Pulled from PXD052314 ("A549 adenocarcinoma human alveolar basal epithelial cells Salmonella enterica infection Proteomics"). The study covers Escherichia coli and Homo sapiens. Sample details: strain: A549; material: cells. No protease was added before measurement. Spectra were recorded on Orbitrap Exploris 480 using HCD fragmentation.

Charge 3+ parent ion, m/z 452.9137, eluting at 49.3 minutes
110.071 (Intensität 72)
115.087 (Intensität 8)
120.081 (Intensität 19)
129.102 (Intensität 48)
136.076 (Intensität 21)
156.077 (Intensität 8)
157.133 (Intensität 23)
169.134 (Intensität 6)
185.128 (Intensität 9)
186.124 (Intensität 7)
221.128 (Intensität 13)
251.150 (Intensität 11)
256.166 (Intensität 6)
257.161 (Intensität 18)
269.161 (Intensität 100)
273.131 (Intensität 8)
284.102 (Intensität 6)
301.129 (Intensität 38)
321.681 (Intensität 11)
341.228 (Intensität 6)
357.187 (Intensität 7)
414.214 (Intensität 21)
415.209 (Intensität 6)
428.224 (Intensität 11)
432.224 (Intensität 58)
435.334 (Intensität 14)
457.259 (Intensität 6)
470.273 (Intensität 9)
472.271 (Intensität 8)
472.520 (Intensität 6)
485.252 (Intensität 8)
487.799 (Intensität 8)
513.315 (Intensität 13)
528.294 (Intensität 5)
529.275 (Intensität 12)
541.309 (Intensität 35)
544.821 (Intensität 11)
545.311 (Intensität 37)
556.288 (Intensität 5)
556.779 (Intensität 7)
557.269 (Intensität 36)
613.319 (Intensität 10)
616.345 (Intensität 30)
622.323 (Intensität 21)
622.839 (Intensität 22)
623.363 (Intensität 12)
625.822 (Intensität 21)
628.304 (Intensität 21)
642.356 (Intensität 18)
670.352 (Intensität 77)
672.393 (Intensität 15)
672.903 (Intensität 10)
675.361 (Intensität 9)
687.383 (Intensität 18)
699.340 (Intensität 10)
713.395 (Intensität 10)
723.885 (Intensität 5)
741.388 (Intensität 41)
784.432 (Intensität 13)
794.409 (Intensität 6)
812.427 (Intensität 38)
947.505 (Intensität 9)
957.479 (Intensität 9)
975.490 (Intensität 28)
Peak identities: 269.161 y2 +HL | 432.224 y3 +Y | 545.311 y4 +I | 616.345 y5 +A | 687.383 y6 +A | 622.323 y11^2+ | 185.128 b2 +IA | 341.228 b3 +R | 470.273 b4 +E | 541.309 b5 +A | 670.352 b6 +E | 741.388 b7 +A | 812.427 b8 +A | 613.319 b11^2+ +IYH | 251.150 y2-H2O | 414.214 y3-H2O | 794.409 b8-H2O | 157.133 a2 | 513.315 a5 | 642.356 a6 | 713.395 a7 | 784.432 a8 | 256.166 internal AAI | 301.129 internal YH | 357.187 internal ARE | 428.224 internal AREA | 485.252 internal AIYH | 110.071 Imm-H | 136.076 Imm-Y
Proposed peptide: IAREAEAAIYHL
Assignment confidence: 99%
Mods: none
Chemical formula: C61H97N17O18
Precursor mass error: -0.4 ppm
Protein: Pyruvate kinase PKM (PKM, P14618)
Position in protein: 381-392
Protein's organism: Homo sapiens
Observed mass: 1355.719 Da
Residues the ladder does not order: none